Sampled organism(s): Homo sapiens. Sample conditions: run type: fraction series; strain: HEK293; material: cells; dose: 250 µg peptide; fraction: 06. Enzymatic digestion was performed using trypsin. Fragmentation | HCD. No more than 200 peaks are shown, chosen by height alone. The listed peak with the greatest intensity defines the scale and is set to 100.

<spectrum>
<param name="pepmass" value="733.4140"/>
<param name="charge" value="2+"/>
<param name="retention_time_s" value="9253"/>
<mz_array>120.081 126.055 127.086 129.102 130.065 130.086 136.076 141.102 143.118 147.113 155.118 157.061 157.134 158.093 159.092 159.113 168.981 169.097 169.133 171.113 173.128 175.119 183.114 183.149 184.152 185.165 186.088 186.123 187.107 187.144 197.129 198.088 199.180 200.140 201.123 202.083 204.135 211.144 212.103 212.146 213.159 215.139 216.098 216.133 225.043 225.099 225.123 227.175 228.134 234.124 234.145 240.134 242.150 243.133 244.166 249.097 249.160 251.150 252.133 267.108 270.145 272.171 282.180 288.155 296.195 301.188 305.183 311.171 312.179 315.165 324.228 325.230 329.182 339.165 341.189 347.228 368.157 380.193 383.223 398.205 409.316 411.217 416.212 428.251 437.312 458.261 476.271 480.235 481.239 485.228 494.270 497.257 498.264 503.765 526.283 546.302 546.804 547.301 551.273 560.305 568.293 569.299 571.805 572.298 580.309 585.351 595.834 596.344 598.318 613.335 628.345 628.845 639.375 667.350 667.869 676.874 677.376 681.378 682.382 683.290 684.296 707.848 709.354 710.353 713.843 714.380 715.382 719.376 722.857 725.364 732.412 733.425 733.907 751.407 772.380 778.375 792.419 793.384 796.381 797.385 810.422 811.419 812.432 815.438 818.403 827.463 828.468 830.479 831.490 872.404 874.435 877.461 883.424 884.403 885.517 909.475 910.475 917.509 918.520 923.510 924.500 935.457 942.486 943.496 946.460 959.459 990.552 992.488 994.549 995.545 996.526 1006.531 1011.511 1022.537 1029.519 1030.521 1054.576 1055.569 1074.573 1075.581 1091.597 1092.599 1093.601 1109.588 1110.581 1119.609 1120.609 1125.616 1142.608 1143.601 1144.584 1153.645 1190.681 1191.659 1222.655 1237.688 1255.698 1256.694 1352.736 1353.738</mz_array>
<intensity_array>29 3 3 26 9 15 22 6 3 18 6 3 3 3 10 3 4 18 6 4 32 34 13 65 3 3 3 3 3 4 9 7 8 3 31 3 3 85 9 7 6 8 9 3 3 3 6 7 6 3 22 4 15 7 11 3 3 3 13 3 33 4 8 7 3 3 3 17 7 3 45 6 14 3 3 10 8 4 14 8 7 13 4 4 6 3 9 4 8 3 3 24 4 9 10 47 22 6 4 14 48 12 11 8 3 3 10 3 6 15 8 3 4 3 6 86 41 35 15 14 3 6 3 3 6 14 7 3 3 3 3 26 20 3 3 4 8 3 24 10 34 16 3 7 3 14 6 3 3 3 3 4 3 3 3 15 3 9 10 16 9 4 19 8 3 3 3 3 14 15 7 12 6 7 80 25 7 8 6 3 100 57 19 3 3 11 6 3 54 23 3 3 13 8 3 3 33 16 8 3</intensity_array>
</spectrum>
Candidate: IPLLSDLTHQ(deam)ISK
Confidence: confident, 99%
Modifications: deamidation on Q10
Formula: C66H112N16O21
Calculated monoisotopic mass: 1464.8188 Da
Taxon: Homo sapiens
Measured neutral mass: 1464.813 Da
Peak labels:
y12++	676.87
b2	211.14
y9	1029.52
a2	183.15
y10	1142.61
b3	324.23
y12++ 13C	677.38
y11	1255.70
y1-H2O	129.10
y9 13C	1030.52
y2	234.15
y8	942.49
y1	147.11
y11 13C	1256.69
y5	613.34
y1-NH3	130.09
y6	714.38
y7	827.46
b10++	560.31
y10++	571.81
b10	1119.61
y3	347.23
y4	476.27
int(LTHQ(deam))	481.24
y11++	628.35
y12	1352.74
int(THQ(deam))	368.16
y8 13C	943.50
y6 13C	715.38
b2 13C	212.15
a4	409.32
b3 13C	325.23
b4	437.31
y7 13C	828.47
y12-H2O++	667.87
y9-H2O	1011.51
b10 13C	1120.61
b6	639.38
int(HQ(deam)I)	380.19
y2-H2O	216.13
b9	990.55
y12 13C	1353.74
a2 13C	184.15
y11-H2O	1237.69
y11++ 13C	628.85
y4-H2O	458.26